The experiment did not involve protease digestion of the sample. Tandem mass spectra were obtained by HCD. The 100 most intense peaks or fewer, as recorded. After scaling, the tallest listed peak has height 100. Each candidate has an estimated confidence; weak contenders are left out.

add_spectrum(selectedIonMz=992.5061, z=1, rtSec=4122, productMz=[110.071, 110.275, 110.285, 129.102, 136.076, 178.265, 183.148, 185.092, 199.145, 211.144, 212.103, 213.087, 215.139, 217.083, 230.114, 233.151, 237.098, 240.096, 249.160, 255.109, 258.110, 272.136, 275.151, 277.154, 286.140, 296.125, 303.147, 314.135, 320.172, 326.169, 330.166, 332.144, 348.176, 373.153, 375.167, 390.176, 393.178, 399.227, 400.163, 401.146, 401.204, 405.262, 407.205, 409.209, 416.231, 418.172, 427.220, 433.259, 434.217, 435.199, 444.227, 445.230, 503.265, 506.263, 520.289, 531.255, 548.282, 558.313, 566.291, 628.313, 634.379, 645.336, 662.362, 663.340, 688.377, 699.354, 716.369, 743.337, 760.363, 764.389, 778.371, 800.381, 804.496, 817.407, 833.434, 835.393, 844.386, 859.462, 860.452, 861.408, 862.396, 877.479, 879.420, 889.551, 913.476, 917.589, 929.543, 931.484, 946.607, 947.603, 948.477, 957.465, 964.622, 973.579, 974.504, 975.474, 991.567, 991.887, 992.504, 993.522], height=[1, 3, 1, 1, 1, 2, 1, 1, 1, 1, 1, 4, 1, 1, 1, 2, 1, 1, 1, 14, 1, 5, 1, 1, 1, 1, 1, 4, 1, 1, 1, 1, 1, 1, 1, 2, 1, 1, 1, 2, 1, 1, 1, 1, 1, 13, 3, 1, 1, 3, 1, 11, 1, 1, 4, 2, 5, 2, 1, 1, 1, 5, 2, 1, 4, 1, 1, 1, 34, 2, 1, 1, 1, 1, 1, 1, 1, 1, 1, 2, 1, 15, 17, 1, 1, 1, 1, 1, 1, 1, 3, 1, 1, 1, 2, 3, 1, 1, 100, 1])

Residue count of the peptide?
A total of 8 residues.

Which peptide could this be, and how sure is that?
DRYLPDTL (very strong)

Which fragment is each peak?
992.50 precursor | 760.36 b6 | 877.48 y7 | 445.23 y4 | 272.14 b2 | 548.28 b4 | 645.34 b5 | 520.29 a4 | 314.14 internal PDT | 213.09 internal PD | 427.22 y4-H2O | 975.47 precursor-NH3 | 435.20 b3 | 974.50 precursor-H2O | 861.41 b7 | 531.26 b4-NH3 | 558.31 y5 | 233.15 y2 | 136.08 immonium Y | 407.21 a3 | 743.34 b6-NH3 | 860.45 y7-NH3 | 628.31 b5-NH3 | 185.09 internal PD-CO | 348.18 y3 | 249.16 internal YL-CO | 330.17 y3-H2O | 217.08 internal DT | 326.17 internal LPD | 215.14 y2-H2O | 277.15 internal YL | 211.14 internal LP | 433.26 internal RYL | 859.46 y7-H2O | 296.13 internal PDT-H2O | 844.39 b7-NH3 | 320.17 internal RY | 183.15 internal LP-CO

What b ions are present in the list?
b2, b3, b4, b5, b6 and b7.

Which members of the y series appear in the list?
y2, y3, y4, y5 and y7.